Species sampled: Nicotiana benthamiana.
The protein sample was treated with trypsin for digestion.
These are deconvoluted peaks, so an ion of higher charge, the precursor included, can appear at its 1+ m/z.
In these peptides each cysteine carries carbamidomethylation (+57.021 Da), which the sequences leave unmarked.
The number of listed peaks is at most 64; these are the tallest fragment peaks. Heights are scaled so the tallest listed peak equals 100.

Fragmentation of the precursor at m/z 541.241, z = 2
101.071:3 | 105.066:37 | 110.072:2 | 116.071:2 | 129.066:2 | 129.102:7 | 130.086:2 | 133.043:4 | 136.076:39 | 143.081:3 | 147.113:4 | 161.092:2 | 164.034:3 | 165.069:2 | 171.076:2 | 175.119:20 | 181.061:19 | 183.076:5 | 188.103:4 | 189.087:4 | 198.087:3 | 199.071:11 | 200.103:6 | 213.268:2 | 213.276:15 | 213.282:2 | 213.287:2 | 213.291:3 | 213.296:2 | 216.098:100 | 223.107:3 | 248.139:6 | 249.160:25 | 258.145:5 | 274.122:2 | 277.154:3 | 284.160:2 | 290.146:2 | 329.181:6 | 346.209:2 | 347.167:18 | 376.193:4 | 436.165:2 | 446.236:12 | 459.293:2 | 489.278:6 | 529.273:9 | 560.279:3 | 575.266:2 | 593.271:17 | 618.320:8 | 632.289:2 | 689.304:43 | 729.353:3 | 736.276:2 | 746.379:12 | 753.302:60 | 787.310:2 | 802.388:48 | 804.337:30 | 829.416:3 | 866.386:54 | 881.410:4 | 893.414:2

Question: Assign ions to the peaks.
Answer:
175.119 y1 +R
290.146 y2 +D
347.167 y3 +G
446.236 y4 +V
593.271 y5 +M[Oxidation]
753.302 y6 +C
866.386 y7 +I
216.098 b2 +SQ
329.181 b3 +I
529.273 y5-CH4SO
575.266 y5-H2O
689.304 y6-CH4SO
736.276 y6-NH3
802.388 y7-CH4SO
198.087 b2-H2O
199.071 b2-NH3
188.103 a2
274.122 internal IC
101.071 immonium Q
133.043 immonium C(cam)

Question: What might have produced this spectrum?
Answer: SQICM[Oxidation]VGDR
Assignment confidence: very high, 99%

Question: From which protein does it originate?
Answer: phosphoglycolate phosphatase (LOC104216150, A0A1U7VRD9, Nicotiana sylvestris), residues 299 to 307 (not unique: other genes encoding it, 2).